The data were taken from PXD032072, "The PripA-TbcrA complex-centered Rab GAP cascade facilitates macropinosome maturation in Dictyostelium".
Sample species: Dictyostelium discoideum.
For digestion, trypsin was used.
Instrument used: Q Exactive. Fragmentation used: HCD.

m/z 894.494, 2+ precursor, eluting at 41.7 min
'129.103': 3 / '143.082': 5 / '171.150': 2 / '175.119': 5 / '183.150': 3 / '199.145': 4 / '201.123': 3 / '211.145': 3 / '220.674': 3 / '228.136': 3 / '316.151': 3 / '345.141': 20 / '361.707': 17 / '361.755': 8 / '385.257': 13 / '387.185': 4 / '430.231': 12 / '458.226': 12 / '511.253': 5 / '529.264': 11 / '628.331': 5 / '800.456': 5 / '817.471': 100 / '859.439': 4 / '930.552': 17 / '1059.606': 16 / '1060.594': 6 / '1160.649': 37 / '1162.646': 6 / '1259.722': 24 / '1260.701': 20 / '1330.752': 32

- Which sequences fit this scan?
  AASDIAVTELPPTHPIR
Certainty: 0.99
Other contenders: none close

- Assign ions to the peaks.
  143.08 b2, 175.12 y1, 183.15 int(LP-28), 201.12 int(VT), 211.15 int(LP), 316.15 int(SDI), 345.14 b4, 385.26 y3, 430.23 a5, 458.23 b5, 511.25 b6-18, 529.26 b6, 628.33 b7, 817.47 y7, 930.55 y8, 1059.61 y9, 1160.65 y10, 1259.72 y11, 1330.75 y12

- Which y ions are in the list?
  y1, y3, y7, y8, y9, y10, y11 and y12.

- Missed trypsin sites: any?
  No, none.